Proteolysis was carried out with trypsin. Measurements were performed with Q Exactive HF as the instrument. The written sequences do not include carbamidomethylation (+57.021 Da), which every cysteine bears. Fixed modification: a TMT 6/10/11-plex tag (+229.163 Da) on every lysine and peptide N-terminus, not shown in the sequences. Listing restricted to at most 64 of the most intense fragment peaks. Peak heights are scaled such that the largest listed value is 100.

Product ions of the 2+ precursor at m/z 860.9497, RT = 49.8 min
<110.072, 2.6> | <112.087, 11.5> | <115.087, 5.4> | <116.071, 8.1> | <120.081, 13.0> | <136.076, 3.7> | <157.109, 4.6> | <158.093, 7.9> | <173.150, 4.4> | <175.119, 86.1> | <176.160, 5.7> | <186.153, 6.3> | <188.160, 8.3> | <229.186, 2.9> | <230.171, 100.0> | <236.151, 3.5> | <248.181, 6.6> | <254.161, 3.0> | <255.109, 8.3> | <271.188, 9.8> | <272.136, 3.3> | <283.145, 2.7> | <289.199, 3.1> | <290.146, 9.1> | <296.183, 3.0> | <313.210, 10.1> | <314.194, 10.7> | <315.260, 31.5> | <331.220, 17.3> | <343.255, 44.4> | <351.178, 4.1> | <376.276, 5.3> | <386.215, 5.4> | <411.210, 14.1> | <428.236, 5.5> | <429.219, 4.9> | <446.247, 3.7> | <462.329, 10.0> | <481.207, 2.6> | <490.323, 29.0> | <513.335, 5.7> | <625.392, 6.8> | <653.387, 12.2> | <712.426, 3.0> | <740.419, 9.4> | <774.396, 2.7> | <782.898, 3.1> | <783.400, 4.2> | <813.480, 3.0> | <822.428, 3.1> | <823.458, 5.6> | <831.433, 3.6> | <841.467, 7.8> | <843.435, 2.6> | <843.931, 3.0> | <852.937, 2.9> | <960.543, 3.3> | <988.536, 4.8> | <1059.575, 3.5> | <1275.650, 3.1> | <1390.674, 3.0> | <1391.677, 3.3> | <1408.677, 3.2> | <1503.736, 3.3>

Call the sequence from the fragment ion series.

Charge 2+ and m/z 860.9497 put the neutral mass of the precursor at 1719.885 Da.

y ladder as read from the C-terminus, with water plus a proton (19.018) as the base:
y1 175.119: +156.101 = R
y2 331.220: +156.101 = R
y3 446.247: +115.027 = D
Interval from the last y ion to the full peptide (MH+): 1274.65 = a gap (residues unknown)

Reading from the N-terminal end, the b series starts at a proton (1.007):
b1 343.255: +342.248 = L/I with the terminal +229.16
b2 490.323: +147.068 = F
b3 653.387: +163.064 = Y
b4 740.419: +87.032 = S
b5 841.467: +101.048 = T
b6 988.536: +147.069 = F
b7 1059.575: +71.039 = A
b9 1275.650: +216.075 = a gap consistent with D + T, or E + S
b10 1390.674: +115.024 = D
From: last b ion; to: whole peptide (MH+ - H2O); difference: 312.21 = maybe R + R

These steps get as far as LFYSTFA{216.075}DRR, leaving the gaps open. I and L are not distinguished.

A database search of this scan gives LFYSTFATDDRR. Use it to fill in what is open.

The gap of 216.075 is TD, calculated 216.075.
The peptide's calculated mass is 1719.878 Da.

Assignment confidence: secure, 99%
Labelled peaks: {"imm. R-NH3": 112.087, "imm. F": 120.081, "imm. Y": 136.076, "y1-H2O": 157.109, "y1-NH3": 158.093, "y1": 175.119, "intact tag": 230.171, "internal DR": 272.136, "y2-H2O": 313.210, "y2-NH3": 314.194, "a1": 315.260, "y2": 331.220, "b1": 343.255, "y3-H2O": 428.236, "y3-NH3": 429.219, "y3": 446.247, "a2": 462.329, "b2": 490.323, "a3": 625.392, "b3": 653.387, "a4": 712.426, "b4": 740.419, "b5-H2O": 823.458, "b5": 841.467, "a6": 960.543, "b6": 988.536, "b7": 1059.575, "b9": 1275.650, "b10": 1390.674, "b10 iso1": 1391.677}